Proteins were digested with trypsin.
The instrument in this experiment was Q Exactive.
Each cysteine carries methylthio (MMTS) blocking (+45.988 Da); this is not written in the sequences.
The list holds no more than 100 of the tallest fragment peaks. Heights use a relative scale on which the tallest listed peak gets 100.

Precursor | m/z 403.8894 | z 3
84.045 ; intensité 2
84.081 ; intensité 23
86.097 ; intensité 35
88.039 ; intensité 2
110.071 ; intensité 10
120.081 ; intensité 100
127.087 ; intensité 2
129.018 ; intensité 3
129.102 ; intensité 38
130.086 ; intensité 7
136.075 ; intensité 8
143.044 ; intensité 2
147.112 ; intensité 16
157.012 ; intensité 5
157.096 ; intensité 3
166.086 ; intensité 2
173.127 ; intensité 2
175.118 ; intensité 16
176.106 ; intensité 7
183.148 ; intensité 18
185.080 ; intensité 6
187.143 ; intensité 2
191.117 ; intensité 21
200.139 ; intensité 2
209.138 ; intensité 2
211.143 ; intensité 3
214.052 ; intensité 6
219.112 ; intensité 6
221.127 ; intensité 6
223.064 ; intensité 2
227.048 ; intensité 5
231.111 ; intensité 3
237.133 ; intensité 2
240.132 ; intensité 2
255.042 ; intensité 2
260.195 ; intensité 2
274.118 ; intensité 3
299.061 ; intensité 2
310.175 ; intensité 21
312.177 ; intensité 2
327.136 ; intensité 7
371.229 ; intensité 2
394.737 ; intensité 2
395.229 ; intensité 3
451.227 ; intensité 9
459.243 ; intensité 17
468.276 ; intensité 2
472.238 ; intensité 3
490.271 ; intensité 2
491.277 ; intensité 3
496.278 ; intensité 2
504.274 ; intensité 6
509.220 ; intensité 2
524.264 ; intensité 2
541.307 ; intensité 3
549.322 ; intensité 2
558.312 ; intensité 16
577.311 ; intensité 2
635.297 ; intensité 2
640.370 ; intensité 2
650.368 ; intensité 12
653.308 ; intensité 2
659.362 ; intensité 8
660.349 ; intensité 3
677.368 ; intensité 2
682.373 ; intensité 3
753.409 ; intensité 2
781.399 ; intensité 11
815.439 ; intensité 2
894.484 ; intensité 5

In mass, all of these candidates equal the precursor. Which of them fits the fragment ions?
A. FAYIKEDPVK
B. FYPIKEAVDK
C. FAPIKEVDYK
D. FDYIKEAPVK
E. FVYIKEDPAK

C: FAPIKEVDYK.

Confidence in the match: 99%
Labelled peaks: 84.045: E-H2O immonium, 84.081: K-NH3 immonium, 86.097: L/I immonium, 88.039: D immonium, 120.081: F immonium, 129.102: y1-H2O, 130.086: y1-NH3, 136.075: Y immonium, 147.112: y1, 183.148: int. PI-CO, 191.117: a2, 211.143: int. PI, 219.112: b2, 310.175: y2, 371.229: int. IKE, 468.276: int. PIKE, 472.238: int. KEVD, 496.278: y8++, 524.264: y4, 635.297: y5-H2O, 653.308: y5, 682.373: int. PIKEVD, 781.399: y6, 894.484: y7